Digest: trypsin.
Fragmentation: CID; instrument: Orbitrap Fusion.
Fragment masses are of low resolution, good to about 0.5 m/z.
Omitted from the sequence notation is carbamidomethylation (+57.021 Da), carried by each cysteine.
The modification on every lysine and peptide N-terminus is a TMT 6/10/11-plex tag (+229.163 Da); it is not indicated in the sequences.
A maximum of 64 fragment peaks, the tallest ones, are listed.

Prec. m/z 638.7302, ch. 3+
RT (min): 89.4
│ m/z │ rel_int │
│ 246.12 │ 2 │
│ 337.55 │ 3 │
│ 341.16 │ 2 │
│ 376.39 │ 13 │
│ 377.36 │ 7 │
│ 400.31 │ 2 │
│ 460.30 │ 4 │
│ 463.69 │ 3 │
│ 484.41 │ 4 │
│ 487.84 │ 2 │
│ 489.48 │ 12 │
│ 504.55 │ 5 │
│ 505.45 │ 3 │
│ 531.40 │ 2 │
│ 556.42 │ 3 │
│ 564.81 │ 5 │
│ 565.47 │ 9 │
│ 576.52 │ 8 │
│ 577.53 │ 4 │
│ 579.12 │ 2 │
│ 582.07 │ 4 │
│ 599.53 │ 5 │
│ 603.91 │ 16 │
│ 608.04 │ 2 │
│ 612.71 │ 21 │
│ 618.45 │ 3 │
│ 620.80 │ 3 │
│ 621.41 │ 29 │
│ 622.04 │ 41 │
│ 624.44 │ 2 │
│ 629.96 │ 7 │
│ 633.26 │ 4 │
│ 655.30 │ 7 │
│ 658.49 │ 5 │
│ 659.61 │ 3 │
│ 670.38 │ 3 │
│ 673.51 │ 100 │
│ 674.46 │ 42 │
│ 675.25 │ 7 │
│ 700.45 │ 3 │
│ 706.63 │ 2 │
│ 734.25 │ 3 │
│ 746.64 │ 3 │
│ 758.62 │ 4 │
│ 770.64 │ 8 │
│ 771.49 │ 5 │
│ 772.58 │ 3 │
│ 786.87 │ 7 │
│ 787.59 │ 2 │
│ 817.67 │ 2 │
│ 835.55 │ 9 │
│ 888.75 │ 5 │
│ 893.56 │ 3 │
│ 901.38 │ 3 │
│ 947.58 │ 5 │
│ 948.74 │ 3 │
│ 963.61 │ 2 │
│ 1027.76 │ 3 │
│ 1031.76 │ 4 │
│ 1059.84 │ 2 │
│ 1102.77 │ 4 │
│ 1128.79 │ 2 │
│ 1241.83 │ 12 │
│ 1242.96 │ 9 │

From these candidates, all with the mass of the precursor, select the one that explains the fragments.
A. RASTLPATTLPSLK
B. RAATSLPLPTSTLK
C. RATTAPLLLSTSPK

Selected: A, RASTLPATTLPSLK.

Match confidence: secure
What each peak is: 376.39 (y1); 489.48 (y2); 576.52 (y3); 579.12 (y9++); 612.71 (b10-H2O++); 621.41 (b10++); 673.51 (y4); 674.46 (y4 isotope); 758.62 (b5); 1027.76 (b8); 1059.84 (y8); 1128.79 (b9); 1241.83 (b10); 1242.96 (b10 isotope)